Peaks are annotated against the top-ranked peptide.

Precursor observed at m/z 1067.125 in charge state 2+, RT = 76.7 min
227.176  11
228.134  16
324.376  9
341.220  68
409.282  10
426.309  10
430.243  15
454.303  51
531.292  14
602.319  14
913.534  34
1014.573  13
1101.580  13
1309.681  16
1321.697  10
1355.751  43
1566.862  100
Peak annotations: 913.53 y8, 1014.57 y9, 1355.75 y12, 1566.86 y14, 227.18 b2, 341.22 b3, 454.30 b4, 426.31 a4, 228.13 internal LN
Proposed sequence: ILNLLPNPMLTPDQVTLLK, probability 90%
Molecular formula: C98H169N23O27S
Calculated monoisotopic mass: 2132.2279 Da
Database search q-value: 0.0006
Protein: NADH-ubiquinone oxidoreductase 39 kd subunit (BAB2_1002, Q2YJP7)
Taxon: Brucella abortus
Observed mass: 2132.235 Da

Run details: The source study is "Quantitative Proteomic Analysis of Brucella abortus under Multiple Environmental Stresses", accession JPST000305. Biological source: Brucella abortus. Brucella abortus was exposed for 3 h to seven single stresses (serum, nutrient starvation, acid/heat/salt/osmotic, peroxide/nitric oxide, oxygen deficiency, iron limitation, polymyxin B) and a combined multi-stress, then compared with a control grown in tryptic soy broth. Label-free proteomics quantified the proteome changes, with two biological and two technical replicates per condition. The sample: strain: 104-M; material: cells. Digestion enzyme: trypsin. The instrument used was Q Exactive.